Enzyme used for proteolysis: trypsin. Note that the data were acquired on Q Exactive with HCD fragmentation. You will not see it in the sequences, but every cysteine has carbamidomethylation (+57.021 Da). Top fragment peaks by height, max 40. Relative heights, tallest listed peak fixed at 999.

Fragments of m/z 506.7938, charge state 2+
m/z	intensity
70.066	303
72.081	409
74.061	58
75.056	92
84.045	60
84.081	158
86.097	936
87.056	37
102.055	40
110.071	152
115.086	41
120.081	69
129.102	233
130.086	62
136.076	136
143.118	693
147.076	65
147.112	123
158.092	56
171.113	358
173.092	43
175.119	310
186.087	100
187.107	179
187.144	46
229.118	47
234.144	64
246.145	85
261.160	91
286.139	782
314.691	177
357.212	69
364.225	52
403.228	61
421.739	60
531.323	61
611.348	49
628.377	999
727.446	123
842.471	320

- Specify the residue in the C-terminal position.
  R, arginine.

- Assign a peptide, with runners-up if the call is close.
  GIDVPKLDR - confident

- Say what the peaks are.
  * 628.38 = y5
* 86.10 = imm. L/I
* 286.14 = b3
* 143.12 = a2
* 72.08 = imm. V
* 171.11 = b2
* 842.47 = y7
* 175.12 = y1
* 70.07 = imm. P
* 314.69 = y5++
* 84.08 = imm. K-NH3
* 727.45 = y6
* 357.21 = KLD internal
* 531.32 = y4
* 403.23 = y3
* 421.74 = y7++
* 158.09 = y1-NH3
* 364.23 = y6++
* 611.35 = y5-NH3
* 229.12 = ID internal